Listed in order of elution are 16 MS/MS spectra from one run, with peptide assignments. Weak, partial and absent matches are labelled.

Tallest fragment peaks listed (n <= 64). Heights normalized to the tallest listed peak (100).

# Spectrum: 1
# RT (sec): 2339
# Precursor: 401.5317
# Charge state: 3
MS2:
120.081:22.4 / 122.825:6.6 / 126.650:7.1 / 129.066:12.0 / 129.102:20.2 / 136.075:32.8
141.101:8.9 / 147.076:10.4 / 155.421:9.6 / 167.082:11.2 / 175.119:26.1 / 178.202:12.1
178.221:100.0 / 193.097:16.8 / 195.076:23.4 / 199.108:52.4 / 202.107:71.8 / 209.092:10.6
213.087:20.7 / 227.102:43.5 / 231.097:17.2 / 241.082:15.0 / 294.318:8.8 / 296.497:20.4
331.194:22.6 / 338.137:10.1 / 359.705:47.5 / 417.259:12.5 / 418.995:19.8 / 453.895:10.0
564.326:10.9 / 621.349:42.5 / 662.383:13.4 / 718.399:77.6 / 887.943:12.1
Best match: EEPEPGFK(+114.04)R (prob. 99%)
Chemical formula: C52H79N15O18; Calculated monoisotopic mass: 1201.5728 Da; Precursor mass error: +0.4 ppm; Explained intensity: 33%; Protein: Glutamine--tRNA ligase (QARS1, P47897)
Fragment ions:
718.40 → y5
359.71 → y5²⁺
621.35 → y4
175.12 → y1
120.08 → imm(F)
231.10 → a2
241.08 → b2-H2O
417.26 → y2
564.33 → y3
338.14 → b3-H2O

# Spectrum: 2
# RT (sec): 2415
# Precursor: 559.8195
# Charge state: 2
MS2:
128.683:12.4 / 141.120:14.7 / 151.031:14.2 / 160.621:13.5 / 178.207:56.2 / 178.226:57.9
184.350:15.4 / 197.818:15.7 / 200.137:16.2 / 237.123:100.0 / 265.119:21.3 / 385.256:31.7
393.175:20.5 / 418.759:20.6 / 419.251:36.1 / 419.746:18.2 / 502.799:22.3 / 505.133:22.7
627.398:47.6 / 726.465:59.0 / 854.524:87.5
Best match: TYQVK(+114.04)PIR (prob. 99%)
Chemical formula: C50H83N15O14; Calculated monoisotopic mass: 1117.6244 Da; Precursor mass error: +0.0 ppm; Explained intensity: 57%; Protein: Methionine aminopeptidase 2 (METAP2, P50579)
Fragment ions:
237.12 → a2
854.52 → y6
726.47 → y5
627.40 → y4
419.25 → y6-NH3²⁺
385.26 → y3
265.12 → b2
393.18 → b3

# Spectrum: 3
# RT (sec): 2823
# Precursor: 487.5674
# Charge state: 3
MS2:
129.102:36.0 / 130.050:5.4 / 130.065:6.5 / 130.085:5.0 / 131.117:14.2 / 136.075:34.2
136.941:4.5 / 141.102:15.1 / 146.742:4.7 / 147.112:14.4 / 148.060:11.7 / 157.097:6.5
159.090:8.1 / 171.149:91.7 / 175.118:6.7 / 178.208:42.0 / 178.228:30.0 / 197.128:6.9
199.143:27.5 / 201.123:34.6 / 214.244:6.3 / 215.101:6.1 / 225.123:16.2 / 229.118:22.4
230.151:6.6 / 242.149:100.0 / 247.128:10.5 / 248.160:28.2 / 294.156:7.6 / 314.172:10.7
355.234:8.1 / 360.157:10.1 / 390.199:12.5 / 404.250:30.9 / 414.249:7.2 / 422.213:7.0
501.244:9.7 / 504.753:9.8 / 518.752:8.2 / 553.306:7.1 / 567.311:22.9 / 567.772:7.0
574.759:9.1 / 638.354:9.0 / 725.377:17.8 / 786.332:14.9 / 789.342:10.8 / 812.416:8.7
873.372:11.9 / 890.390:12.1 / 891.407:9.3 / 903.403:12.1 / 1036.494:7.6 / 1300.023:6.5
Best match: VVDLMAHM(+15.99)ASK(+114.04)E (prob. 80%) or VVDLM(+15.99)AHMASK(+114.04)E (prob. 10%)
The fragments leave the site open.
Protein: Glyceraldehyde-3-phosphate dehydrogenase (GAPDH, P04406)
Fragment ions for the leading candidate:
171.15 → a2
199.14 → b2
390.20 → y2
903.40 → y7
148.06 → y1
314.17 → b3
130.05 → y1-H2O

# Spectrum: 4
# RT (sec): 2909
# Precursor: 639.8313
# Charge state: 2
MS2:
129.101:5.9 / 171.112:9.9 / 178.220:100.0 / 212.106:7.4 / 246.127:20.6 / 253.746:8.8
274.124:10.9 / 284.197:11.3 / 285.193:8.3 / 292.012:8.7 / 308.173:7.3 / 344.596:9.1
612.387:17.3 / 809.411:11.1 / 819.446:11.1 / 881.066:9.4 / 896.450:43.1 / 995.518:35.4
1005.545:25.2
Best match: C(+57.02)LSVMEAK(+114.04)VK (prob. 60%)
Fragment ions:
1005.55 → y8
246.13 → a2
819.45 → y6
274.12 → b2
129.10 → y1-H2O

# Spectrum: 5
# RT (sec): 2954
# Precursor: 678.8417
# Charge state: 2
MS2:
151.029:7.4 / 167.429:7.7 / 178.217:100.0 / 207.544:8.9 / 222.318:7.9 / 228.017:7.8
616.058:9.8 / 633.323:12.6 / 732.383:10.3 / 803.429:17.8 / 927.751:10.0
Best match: (-17.03)-QEAK(+114.04)AVVEETR (prob. 90%)
Chemical formula: C56H93N17O22; Calculated monoisotopic mass: 1355.6681 Da; Precursor mass error: +0.5 ppm; Explained intensity: 20%; Protein: Syntaxin-binding protein 4 (STXBP4, Q6ZWJ1)
Fragment ions:
803.43 → y7
633.32 → y5
732.38 → y6

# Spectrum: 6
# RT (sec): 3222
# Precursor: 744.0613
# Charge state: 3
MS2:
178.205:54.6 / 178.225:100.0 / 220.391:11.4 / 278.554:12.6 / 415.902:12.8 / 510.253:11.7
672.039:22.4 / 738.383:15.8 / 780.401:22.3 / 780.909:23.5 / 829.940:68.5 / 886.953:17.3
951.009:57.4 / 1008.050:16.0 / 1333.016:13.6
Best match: TDIK(+114.04)VVDRDSEEAEIIRK (prob. 60%)
Fragment ions:
829.94 → y14²⁺
951.01 → y15²⁺
780.91 → y13²⁺ M+1
672.04 → y16³⁺
780.40 → y13²⁺
738.38 → parent-NH3³⁺

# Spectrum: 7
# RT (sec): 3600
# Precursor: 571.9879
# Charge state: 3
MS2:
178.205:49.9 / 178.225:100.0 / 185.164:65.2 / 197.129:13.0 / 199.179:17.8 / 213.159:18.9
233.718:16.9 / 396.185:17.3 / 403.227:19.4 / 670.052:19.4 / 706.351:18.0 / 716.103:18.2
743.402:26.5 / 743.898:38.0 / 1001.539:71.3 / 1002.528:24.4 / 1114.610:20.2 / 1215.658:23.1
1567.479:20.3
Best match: LVTANTIDQK(+114.04)IVER (prob. 90%)
Chemical formula: C73H128N22O25; Calculated monoisotopic mass: 1712.9421 Da; Precursor mass error: -0.1 ppm; Explained intensity: 36%; Protein: Lymphoid-specific helicase (HELLS, Q9NRZ9)
Fragment ions:
1001.54 → y7
185.16 → a2
1215.66 → y9
1114.61 → y8
403.23 → y3
213.16 → b2

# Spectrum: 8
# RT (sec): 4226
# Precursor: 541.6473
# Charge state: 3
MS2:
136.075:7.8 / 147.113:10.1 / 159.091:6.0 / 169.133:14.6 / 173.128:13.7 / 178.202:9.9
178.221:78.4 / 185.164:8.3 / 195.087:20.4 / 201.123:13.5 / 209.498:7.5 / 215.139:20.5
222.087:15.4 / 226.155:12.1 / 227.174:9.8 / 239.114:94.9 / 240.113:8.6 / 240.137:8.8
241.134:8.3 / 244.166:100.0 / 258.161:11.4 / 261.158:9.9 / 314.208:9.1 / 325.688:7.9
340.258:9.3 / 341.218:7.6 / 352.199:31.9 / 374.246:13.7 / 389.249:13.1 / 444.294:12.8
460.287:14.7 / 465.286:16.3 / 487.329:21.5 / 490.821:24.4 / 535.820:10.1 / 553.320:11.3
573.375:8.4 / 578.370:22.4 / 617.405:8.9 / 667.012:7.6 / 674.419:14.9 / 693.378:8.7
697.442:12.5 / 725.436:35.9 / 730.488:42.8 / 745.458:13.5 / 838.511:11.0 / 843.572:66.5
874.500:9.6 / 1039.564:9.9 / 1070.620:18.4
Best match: WVGPLPVEATLAK(+114.04)K (prob. 75%) or WVGPLPVEATLAKK(+114.04) (prob. 10%)
The fragments leave the site open.
Protein: Peptidylprolyl isomerase domain and WD repeat-containing protein 1 (PPWD1, Q96BP3)
Fragment ions for the leading candidate:
1070.62 → y9
674.42 → y5
460.29 → y3
745.46 → y6
389.25 → y2
258.16 → a2
553.32 → b5
147.11 → y1
535.82 → y9²⁺
874.50 → y7
573.38 → y4
159.09 → imm(W)

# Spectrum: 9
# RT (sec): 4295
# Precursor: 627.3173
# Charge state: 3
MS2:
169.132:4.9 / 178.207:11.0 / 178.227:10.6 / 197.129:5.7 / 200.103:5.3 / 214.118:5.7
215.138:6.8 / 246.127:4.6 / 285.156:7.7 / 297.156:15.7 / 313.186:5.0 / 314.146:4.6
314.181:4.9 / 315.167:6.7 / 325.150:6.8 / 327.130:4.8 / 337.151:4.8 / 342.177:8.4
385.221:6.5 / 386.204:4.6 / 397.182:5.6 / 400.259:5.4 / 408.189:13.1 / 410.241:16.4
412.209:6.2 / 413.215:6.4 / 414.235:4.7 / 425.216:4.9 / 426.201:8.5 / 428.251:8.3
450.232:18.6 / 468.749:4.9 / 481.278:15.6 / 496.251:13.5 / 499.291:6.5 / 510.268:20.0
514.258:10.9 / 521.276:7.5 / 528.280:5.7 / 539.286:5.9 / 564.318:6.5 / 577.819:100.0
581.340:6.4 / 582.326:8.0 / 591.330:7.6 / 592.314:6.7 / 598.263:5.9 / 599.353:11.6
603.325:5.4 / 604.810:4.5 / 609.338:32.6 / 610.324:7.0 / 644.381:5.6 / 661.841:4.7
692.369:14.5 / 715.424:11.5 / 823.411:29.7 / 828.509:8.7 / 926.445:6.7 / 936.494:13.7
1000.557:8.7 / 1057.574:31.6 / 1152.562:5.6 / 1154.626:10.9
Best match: QGVC(+57.02)IGLSEIMK(+114.04)STSR (prob. 90%)
Chemical formula: C76H134N24O27S2; Calculated monoisotopic mass: 1878.9292 Da; Precursor mass error: +0.5 ppm; Explained intensity: 17%; Protein: Stalled ribosome sensor GCN1 (GCN1, Q92616)
Fragment ions:
823.41 → y6
450.23 → y4
692.37 → y5
936.49 → y7
285.16 → b3
926.45 → b9-H2O
412.21 → y6²⁺
598.26 → b6-NH3
1152.56 → y9
468.75 → y7²⁺
661.84 → y11²⁺

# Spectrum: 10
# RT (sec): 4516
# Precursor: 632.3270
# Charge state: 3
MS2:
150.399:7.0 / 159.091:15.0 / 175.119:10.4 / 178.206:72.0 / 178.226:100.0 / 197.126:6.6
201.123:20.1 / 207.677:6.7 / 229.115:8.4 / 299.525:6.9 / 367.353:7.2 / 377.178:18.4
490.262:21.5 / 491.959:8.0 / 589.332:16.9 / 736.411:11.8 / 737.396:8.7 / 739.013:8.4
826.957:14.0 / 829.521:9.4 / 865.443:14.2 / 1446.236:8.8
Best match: EVVQNFAK(+114.04)EFVISDR (prob. 99%)
Chemical formula: C84H131N23O27; Calculated monoisotopic mass: 1893.9585 Da; Precursor mass error: +0.4 ppm; Explained intensity: 27%; Protein: Coactosin-like protein (COTL1, Q14019)
Fragment ions:
490.26 → y4
201.12 → a2
377.18 → y3
589.33 → y5
865.44 → y7
175.12 → y1
229.12 → b2

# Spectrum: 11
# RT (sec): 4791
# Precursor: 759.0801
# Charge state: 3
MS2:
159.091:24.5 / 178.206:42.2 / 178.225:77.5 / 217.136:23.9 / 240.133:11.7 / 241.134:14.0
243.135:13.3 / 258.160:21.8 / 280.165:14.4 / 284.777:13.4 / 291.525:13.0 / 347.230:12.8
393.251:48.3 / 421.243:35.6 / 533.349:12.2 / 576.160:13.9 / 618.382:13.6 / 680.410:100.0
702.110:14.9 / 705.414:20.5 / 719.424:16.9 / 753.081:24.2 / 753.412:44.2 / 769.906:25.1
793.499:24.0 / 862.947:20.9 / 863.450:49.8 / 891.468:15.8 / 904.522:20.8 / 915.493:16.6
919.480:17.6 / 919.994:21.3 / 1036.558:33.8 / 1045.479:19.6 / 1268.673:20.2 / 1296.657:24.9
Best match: QPVILWK(+114.04)EMDQLPVHSIK (prob. 90%)
Chemical formula: C104H167N27O28S; Calculated monoisotopic mass: 2274.2195 Da; Precursor mass error: -0.4 ppm; Explained intensity: 47%; Protein: General transcription factor 3C polypeptide 4 (GTF3C4, Q9UKN8)
Fragment ions:
680.41 → y6
753.41 → parent-NH3³⁺
421.24 → b4-NH3
1036.56 → y9
769.91 → y12²⁺
1296.66 → y11
159.09 → imm(W)
753.08 → parent-H2O³⁺
793.50 → y7
862.95 → y13²⁺
904.52 → y8-NH3
919.48 → y14²⁺
719.42 → b6-H2O
347.23 → y3
533.35 → b5-H2O

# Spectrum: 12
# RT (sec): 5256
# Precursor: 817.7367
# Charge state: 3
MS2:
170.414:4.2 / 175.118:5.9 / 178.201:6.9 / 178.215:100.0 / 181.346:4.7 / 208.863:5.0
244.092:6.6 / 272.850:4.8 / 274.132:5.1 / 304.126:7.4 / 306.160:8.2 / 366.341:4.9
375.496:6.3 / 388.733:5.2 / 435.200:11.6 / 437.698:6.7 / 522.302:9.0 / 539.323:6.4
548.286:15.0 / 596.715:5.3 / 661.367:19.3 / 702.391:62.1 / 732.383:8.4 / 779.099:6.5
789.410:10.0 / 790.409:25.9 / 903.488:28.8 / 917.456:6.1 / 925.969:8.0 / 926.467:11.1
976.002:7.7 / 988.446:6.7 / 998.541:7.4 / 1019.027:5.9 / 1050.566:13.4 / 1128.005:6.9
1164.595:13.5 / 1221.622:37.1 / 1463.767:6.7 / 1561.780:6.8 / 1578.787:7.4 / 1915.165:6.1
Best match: GNDQSVSSVNK(+114.04)GNFLELLEMR (prob. 99%)
Chemical formula: C102H167N31O37S; Calculated monoisotopic mass: 2450.1860 Da; Precursor mass error: +0.9 ppm; Explained intensity: 46%; Protein: Zinc finger MYM-type protein 1 (ZMYM1, Q5SVZ6)
Fragment ions:
1221.62 → y10
903.49 → y7
790.41 → y6
661.37 → y5
548.29 → y4
1164.60 → y9
1050.57 → y8
435.20 → y3
926.47 → y15²⁺ M+1
789.41 → y12²⁺
732.38 → y11²⁺
306.16 → y2
925.97 → y15²⁺
988.45 → b10
1463.77 → y11
244.09 → internal DQ
917.46 → y15-NH3²⁺
1019.03 → y17²⁺
175.12 → y1

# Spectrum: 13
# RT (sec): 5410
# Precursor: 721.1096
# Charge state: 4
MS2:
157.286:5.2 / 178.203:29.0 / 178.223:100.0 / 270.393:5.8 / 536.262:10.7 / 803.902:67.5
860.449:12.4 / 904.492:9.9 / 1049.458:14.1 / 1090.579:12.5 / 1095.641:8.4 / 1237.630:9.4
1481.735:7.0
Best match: SSLSC(+57.02)SLQEGLIPGSQFWDASK(+114.04)TLR (prob. 90%)
Chemical formula: C124H197N35O42S; Calculated monoisotopic mass: 2880.4076 Da; Precursor mass error: +0.6 ppm; Explained intensity: 47%; Protein: DNA mismatch repair protein Msh6 (MSH6, P52701)
Fragment ions:
803.90 → y13²⁺
1049.46 → b10
1090.58 → y8
860.45 → y14²⁺
536.26 → y13³⁺
904.49 → y7
1237.63 → y9

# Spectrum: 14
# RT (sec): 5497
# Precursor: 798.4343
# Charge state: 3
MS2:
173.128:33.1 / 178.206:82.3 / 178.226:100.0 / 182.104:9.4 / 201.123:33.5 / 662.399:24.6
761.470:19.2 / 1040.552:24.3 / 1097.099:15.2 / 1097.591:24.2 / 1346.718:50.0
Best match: TVITEEFKVPDK(+114.04)MVGFIIGR (prob. 90%)
Chemical formula: C109H177N27O31S; Calculated monoisotopic mass: 2392.2825 Da; Precursor mass error: -0.6 ppm; Explained intensity: 54%; Protein: Far upstream element-binding protein 3 (FUBP3, Q96I24)
Fragment ions:
1346.72 → y11
201.12 → b2
173.13 → a2
662.40 → y6
1040.55 → y17²⁺
1097.59 → y18²⁺ M+1
761.47 → y7
1097.10 → y18²⁺

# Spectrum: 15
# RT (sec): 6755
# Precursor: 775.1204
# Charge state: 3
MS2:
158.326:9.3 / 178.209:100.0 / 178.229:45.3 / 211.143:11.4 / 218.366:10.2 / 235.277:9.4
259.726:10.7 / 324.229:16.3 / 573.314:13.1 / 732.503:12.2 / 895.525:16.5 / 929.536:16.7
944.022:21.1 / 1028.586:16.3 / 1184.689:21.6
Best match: LPLLPVDFLMGVVAK(+114.04)EQIVK (prob. 85%)
Chemical formula: C109H183N25O28S; Calculated monoisotopic mass: 2322.3385 Da; Precursor mass error: +0.4 ppm; Explained intensity: 31%; Protein: Kelch-like protein 8 (KLHL8, Q9P2G9)
Fragment ions:
1184.69 → y10
944.02 → y16²⁺
929.54 → y7
895.53 → b8
324.23 → b3
211.14 → b2

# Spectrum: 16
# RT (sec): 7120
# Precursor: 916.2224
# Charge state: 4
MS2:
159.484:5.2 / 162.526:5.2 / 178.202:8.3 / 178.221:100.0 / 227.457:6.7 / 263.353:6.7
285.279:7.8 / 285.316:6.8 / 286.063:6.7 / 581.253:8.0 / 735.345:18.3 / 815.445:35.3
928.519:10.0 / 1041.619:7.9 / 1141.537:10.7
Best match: SHPDNAIPIK(+114.04)SWFSDPSDTALLNLLPMLDALR (prob. 60%)
Fragment ions:
815.45 → y7
735.35 → b7
928.52 → y8
1041.62 → y9

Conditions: Sample: Homo sapiens. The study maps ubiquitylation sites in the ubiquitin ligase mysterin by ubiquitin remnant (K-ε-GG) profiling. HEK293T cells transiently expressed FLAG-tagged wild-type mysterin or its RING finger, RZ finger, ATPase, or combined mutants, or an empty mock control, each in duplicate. Sample conditions: strain: HEK293T; material: cells; genotype: mysterin RING finger mutant (H4014N) overexpression; extract: K-ε-GG ubiquitin remnant peptide enrichment. Peptides were generated by digestion with trypsin. MS instrument: Orbitrap Fusion Lumos | fragmentation: HCD.